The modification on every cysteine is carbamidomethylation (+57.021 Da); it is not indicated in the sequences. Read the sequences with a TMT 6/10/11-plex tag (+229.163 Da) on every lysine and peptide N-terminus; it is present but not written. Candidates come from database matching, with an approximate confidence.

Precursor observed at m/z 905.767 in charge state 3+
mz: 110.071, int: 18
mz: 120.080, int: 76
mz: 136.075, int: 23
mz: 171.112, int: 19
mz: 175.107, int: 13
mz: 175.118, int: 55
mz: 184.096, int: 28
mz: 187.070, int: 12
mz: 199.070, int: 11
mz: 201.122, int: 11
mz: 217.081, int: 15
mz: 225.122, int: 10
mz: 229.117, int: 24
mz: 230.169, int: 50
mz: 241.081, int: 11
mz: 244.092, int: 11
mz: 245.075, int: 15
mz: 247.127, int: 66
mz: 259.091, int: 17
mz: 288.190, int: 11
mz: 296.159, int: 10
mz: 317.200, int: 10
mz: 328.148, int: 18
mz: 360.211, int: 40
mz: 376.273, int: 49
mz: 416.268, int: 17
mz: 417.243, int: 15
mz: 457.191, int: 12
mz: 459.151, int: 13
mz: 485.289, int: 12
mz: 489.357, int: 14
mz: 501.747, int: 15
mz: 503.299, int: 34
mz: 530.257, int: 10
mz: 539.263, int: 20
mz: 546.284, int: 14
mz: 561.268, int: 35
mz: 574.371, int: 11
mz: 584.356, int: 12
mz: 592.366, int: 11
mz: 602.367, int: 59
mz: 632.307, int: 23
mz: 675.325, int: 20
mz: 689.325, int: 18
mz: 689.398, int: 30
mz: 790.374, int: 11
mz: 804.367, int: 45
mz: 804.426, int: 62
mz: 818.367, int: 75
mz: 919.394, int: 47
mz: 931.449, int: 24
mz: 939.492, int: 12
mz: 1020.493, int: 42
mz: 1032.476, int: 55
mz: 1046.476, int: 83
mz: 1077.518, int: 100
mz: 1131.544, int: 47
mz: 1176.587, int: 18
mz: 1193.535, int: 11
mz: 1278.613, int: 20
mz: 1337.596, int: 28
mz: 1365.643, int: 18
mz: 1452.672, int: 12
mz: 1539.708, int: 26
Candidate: SVSVSDTDGVSSSFVLDEEELER
ID confidence: near certain
Also possible: none in contention
Modifications: only the fixed ones | Formula: C111[13C]4H184N27[15N]O47 | Calculated mass: 2714.2973 Da | Intensity explained: 58% | Backbone bonds with an ion: 20 of 22 | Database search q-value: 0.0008 | Peptide ends: one end was not made by the enzyme
Fragment ions: F immonium at 120.080 | y1 at 175.118 | internal DT-H2O at 199.070 | internal LD-CO at 201.122 | internal DT at 217.081 | internal LD at 229.117 | cleaved tag at 230.169 | internal EE-H2O at 241.081 | internal DE at 245.075 | internal EE at 259.091 | b1 at 317.200 | b2 at 416.268 | y3 at 417.243 | b3-H2O at 485.289 | b3 at 503.299 | y4 at 546.284 | a4 at 574.371 | b4-H2O at 584.356 | b4 at 602.367 | y5 at 675.325 | b5 at 689.398 | y6 at 804.367 | b6 at 804.426 | y7 at 919.394 | b8 at 1020.493 | y8 at 1032.476 | b9 at 1077.518 | y9 at 1131.544 | b10 at 1176.587 | y10 at 1278.613 | y11 at 1365.643 | y12 at 1452.672 | y13 at 1539.708

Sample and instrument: Cleavage enzyme: trypsin. Fragmentation was carried out by HCD.